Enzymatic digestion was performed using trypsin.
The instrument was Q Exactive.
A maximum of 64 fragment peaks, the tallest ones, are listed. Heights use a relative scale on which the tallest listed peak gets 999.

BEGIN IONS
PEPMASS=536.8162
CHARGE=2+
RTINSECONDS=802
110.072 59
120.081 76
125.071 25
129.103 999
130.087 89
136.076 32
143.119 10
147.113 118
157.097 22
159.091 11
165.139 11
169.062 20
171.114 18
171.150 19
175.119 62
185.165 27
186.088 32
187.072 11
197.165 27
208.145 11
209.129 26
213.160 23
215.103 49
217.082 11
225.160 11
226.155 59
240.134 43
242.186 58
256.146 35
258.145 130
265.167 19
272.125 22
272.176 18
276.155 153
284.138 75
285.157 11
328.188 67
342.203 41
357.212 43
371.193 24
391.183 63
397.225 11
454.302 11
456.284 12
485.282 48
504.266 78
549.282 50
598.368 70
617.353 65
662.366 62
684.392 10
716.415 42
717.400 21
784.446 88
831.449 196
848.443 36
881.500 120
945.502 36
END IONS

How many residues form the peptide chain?
Length: 9 residues.

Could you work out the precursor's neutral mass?
Result 1071.618 Da; calc: (m/z − 1.00728) × 2.

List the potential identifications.
KLVDLLDEK - probable

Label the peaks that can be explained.
y1-H2O: 129.10
y7: 831.45
y2: 276.16
y2-H2O: 258.15
y1: 147.11
y1-NH3: 130.09
y4: 504.27
internal LVD: 328.19
y5: 617.35
y3: 391.18
b2: 242.19
internal DLL: 342.20
b4: 456.28
b2-NH3: 225.16
Probable co-eluting peptide: KPWIAVGM[Oxidation]R [z=2] - y1 175.12, b2 226.16, y5 549.28, y6 662.37, y7 848.44, y8 945.50